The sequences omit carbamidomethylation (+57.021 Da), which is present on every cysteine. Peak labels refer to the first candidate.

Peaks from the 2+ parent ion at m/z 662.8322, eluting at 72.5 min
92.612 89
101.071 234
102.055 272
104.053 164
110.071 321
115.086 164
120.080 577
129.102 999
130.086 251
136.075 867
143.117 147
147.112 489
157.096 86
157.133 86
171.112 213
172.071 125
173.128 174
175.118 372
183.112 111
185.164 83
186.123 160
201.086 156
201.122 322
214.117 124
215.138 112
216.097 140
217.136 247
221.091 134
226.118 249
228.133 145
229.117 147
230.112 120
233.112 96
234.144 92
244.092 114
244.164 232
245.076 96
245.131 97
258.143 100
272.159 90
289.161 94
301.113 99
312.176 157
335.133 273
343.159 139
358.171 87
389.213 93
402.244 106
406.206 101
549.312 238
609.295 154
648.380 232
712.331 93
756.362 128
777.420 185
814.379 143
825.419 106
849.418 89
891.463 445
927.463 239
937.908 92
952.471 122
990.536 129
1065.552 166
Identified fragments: y1 +R at 175.118 | y2 +N at 289.161 | y3 +I at 402.244 | y4 +F at 549.312 | y5 +V at 648.380 | y6 +E at 777.420 | y6²⁺ at 389.213 | y7 +N at 891.463 | y8 +V at 990.536 | b2 +YG at 221.091 | b3 +N at 335.133 | VNE internal at 343.159 | immonium E at 102.055 | immonium F at 120.080 | immonium Y at 136.075
Assignment: YGNVNEVFINR [90%]
Chemical formula: C59H89N17O18 | Theoretical neutral mass: 1323.6571 Da | Mass error: -5.5 ppm | Share of listed intensity explained: 33% | Cleavages seen: 9 of 10 | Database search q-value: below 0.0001 | From protein: Paraspeckle component 1 (pspc1, A0A671YZ97) | Organism: Sparus aurata | Observed mass: 1323.650 Da | Order taken from the database: Y1-G2

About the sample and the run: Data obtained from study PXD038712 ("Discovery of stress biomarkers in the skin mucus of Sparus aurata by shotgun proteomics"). Taxonomy: Sparus aurata. Recorded for this sample: material: skin mucus; treatment: hypoxia. Peptides were produced with trypsin as the protease. The instrument in this experiment was Q Exactive.